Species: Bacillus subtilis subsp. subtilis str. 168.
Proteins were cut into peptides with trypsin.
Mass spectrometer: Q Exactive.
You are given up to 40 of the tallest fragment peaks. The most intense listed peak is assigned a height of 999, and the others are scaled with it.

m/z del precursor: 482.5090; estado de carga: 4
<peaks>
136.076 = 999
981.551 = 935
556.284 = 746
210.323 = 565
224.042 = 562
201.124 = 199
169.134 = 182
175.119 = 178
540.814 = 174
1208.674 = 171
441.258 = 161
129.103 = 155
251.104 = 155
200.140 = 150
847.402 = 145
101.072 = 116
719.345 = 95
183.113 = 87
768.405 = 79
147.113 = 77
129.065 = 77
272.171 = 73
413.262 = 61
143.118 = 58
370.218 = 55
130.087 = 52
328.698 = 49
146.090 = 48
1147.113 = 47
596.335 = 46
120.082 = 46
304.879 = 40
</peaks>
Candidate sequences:
  RVGGAN(+0.98)YQVPVEVRPER: 98%
Formula: C83H135N27O26 | Calculated mass: 1926.0072 Da | Precursor error: -0.1 ppm | Matched intensity: 62% | Bond coverage: 8 of 16
Peaks accounted for:
| m/z | ion |
|---|---|
| 175.119 | y1 |
| 328.698 | y5 2+ |
| 981.551 | y8 |
| 540.814 | y9 2+ |
| 1208.674 | y10 |
| 370.218 | b4 |
| 441.258 | b5 |
| 556.284 | b6 |
| 719.345 | b7 |
| 847.402 | b8 |
| 768.405 | y6-NH3 |
| 596.335 | y10-NH3 2+ |
| 413.262 | a5 |
| 129.065 | internal-GA |
| 101.072 | imm Q |
| 136.076 | imm Y |